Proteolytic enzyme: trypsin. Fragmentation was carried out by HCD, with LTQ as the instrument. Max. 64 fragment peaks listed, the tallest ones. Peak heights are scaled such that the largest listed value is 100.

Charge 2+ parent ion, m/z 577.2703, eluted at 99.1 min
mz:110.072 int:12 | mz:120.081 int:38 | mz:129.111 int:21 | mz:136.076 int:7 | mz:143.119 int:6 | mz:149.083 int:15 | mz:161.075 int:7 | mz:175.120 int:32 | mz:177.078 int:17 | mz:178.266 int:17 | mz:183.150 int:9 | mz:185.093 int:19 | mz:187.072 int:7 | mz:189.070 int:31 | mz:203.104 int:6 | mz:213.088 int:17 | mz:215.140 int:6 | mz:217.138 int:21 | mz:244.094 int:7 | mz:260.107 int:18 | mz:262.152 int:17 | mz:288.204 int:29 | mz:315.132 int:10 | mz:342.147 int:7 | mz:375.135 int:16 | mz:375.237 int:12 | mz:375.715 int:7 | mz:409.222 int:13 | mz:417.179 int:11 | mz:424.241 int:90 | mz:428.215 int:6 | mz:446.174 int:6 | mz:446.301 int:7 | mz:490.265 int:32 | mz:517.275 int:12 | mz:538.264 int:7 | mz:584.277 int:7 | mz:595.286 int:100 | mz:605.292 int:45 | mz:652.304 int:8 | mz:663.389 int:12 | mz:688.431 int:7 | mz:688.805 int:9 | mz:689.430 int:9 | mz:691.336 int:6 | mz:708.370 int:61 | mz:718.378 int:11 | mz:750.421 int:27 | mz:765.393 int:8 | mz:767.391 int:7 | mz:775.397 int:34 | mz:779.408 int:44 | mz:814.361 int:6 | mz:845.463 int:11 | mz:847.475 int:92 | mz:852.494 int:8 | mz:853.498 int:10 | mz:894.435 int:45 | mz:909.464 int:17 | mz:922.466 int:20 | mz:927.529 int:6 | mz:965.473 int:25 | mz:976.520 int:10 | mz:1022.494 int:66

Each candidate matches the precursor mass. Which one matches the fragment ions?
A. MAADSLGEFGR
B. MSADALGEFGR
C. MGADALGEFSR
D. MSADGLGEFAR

MGADALGEFSR, option C.

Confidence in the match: 99%
Assignments:
175.120 y1 +R
262.152 y2 +S
409.222 y3 +F
538.264 y4 +E
595.286 y5 +G
708.370 y6 +L
779.408 y7 +A
894.435 y8 +D
965.473 y9 +A
1022.494 y10 +G
189.070 b2 +MG
260.107 b3 +A
375.135 b4 +D
446.174 b5 +A
161.075 a2
187.072 internal AD
244.094 internal GAD
315.132 internal GADA
120.081 imm F